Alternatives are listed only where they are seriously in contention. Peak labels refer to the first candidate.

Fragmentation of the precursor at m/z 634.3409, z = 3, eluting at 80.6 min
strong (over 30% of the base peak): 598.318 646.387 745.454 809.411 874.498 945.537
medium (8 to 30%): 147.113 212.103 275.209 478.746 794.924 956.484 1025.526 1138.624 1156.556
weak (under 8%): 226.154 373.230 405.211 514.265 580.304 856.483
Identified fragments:
mz,ion
147.113,y1 +K
275.209,y2 +K
646.387,y6
745.454,y7 +V
373.230,y7 2+
874.498,y8 +E
945.537,y9 +A
794.924,y15 2+
226.154,b2 +KP
598.318,b6
809.411,b8 +PN
405.211,b8 2+
956.484,b9 +F
478.746,b9 2+
514.265,b10 2+ +A
1156.556,b11 +E
856.483,y8-H2O
580.304,b6-H2O
212.103,int(PN)
Candidates:
  KPSPTSPNFAEVGQSVKK (confidence 0.99)
Formula: C84H137N23O27
Calculated mass: 1900.0054 Da
Matched intensity: 92%
Cleavages seen: 10 of 17
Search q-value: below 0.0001
Protein match: Biotin carboxyl carrier protein of acetyl-CoA carboxylase (accB, Q88QD5)
Position in protein: 91-108
Neutral mass: 1900.001 Da
Stretches of unproven order: K1-P2, P4-S6, P7-N8, G13-V16

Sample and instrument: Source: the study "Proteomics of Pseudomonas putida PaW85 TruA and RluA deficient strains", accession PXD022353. Derived from Pseudomonas putida KT2440. Conditions of this sample: strain: PaW85 (KT2440 isogenic); material: whole cells; genotype: rluA deletion; medium: M9 glucose + casamino acids; time: mid-log phase. Digestion protease: trypsin. The peptides were measured on LTQ Orbitrap XL.